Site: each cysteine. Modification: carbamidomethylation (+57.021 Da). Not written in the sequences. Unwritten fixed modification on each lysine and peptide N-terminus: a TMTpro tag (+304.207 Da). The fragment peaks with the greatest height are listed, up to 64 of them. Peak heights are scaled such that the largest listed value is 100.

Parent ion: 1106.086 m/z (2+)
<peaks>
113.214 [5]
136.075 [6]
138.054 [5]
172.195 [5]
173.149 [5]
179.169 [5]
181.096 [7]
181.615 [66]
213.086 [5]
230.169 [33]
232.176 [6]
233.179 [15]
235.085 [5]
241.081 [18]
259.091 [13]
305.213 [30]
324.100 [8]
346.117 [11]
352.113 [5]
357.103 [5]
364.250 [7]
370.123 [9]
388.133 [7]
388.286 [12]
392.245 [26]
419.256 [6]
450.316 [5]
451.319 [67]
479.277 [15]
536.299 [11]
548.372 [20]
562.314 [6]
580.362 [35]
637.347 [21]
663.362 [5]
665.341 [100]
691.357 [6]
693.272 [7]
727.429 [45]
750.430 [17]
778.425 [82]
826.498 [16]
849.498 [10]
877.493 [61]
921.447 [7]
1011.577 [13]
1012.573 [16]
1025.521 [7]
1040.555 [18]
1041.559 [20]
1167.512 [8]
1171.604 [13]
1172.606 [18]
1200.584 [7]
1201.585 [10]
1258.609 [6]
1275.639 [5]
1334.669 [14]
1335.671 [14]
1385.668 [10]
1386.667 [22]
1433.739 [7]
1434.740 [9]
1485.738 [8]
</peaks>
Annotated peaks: 451.319 y1 +K; 580.362 y2 +E; 727.429 y3 +F; 826.498 y4 +V; 1011.577 y6 +GQ; 1171.604 y7 +C; 1334.669 y8 +Y; 1433.739 y9 +V; 392.245 b1 +S; 479.277 b2 +S; 536.299 b3 +G; 665.341 b4 +E; 778.425 b5 +I; 877.493 b6 +V; 1040.555 b7 +Y; 1200.584 b8 +C; 1385.668 b10 +GQ; 364.250 a1; 637.347 a4; 750.430 a5; 849.498 a6; 324.100 internal-YC; 346.117 internal-CGQ; 136.075 imm. Y; 305.213 whole tag; 1012.573 y6 isotope; 1041.559 b7 isotope; 1201.585 b8 isotope; 1335.671 y8 isotope; 1434.740 y9 isotope
Peptide matches:
- SSGEIVYCGQVFEK 99%
Mods: only the fixed ones
Molecular formula: C86[13C]14H157N19[15N]4O30S
Explained intensity: 66%
Cleavages seen: 12 of 13
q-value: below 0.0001
Source protein: Large ribosomal subunit protein eL20 (RPL18A, Q02543)
Organism: Homo sapiens

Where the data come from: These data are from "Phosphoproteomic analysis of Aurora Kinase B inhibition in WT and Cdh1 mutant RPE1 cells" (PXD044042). organism=Homo sapiens. The sample: strain: RPE1; material: cells; tmt mix: wild type and Cdh1 mutant, barasertib and untreated. Proteins were cut into peptides with trypsin. Setup: Orbitrap Eclipse, HCD.